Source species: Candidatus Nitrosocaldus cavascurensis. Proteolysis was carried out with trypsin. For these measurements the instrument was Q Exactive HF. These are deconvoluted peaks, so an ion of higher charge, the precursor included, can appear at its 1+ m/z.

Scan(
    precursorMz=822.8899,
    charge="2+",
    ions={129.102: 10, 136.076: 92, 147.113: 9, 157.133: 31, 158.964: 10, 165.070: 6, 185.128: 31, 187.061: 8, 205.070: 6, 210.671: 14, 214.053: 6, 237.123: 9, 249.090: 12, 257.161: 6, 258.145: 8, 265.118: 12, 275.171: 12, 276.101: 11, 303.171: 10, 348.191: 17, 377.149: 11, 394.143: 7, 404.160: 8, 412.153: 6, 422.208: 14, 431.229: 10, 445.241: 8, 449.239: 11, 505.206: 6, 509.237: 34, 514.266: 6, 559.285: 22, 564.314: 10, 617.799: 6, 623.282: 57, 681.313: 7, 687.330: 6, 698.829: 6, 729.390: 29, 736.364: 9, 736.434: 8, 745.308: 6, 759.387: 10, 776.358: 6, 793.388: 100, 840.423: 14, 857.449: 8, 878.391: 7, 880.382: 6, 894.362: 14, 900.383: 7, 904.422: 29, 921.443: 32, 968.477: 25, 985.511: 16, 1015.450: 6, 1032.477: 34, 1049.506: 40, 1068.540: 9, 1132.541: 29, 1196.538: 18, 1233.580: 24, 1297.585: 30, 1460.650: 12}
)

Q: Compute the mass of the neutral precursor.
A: Using (m/z − 1.00728) × 2, the mass is 1643.765 Da.

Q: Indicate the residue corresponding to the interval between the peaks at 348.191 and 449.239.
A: The two peaks differ by 101.048; this matches threonine (T), residue mass 101.048.

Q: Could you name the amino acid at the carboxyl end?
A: It is lysine (K).

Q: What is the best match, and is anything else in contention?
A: ALYTM(+15.99)QQGINSM(+15.99)QK [confident]

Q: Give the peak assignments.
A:
ion	m/z
y1-18	129.102
Y immonium	136.076
y1	147.113
a2	157.133
b2	185.128
YT-28 internal	237.123
TM(+15.99) internal	249.090
y2-18	257.161
y2-17	258.145
YT internal	265.118
y2	275.171
M(+15.99)Q internal	276.101
b3	348.191
TM(+15.99)Q internal	377.149
YTM(+15.99)-18 internal	394.143
M(+15.99)QQ internal	404.160
YTM(+15.99) internal	412.153
y3	422.208
b4-18	431.229
y4-64	445.241
b4	449.239
TM(+15.99)QQ internal	505.206
y4	509.237
y5-64	559.285
y5	623.282
y7-64	729.390
y6	736.364
y7-17	776.358
y7	793.388
y8-64	857.449
y8-17	904.422
y8	921.443
y9-64	985.511
y9-17	1032.477
y9	1049.506
y10-64	1132.541
y10	1196.538
y11-64	1233.580
y11	1297.585
y12	1460.650

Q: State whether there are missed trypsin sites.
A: It has none.

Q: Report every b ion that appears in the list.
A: b2, b3 and b4.

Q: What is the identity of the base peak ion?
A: The ion observed at m/z 793.388 is y7. It represents the last 7 residues (GINSMQK), charge 1+.